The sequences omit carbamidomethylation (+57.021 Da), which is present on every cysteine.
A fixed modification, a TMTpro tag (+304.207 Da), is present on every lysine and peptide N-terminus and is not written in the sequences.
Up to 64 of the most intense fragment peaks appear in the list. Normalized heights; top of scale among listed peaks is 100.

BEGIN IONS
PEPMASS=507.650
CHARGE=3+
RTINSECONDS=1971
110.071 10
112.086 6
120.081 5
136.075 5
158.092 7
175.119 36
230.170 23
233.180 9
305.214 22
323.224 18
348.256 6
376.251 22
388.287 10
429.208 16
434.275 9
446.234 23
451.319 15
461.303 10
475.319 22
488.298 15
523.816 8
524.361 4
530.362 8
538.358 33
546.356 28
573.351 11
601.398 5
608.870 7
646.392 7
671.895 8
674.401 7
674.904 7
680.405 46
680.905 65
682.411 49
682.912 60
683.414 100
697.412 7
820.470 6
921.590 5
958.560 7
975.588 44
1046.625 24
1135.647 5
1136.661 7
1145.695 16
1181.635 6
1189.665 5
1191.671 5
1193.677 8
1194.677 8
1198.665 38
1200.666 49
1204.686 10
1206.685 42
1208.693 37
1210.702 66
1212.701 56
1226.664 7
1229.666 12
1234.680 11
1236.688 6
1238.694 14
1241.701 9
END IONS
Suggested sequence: AVAPKPSSR [near certain]
Modified residues: only the fixed ones; Formula: C55[13C]14H119N15[15N]4O18; Calculated monoisotopic mass: 1519.9332 Da; Matched intensity: 28%; Bond coverage: 5 of 8; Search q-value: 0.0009; Taxon: Homo sapiens; Neutral mass: 1519.928 Da; Stretches of unproven order: P4-K5, P6-S8
Peak identities: Imm-R-NH3 at 112.09, y1-NH3 at 158.09, y1 at 175.12, tag ion at 305.21, a1 at 348.26, b1 at 376.25, y4-NH3 at 429.21, y4 at 446.23, b2 at 475.32, y6^2 at 488.30, y7^2 at 523.82, b5^2 at 538.36, b3 at 546.36, y8^2 at 573.35, int APK at 601.40, y6-NH3 at 958.56, y6 at 975.59, y7 at 1046.63, y8 at 1145.70

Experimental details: The origin of the sample is Homo sapiens. The protease used was trypsin. MS2 spectra: HCD, acquired on Orbitrap Exploris 480.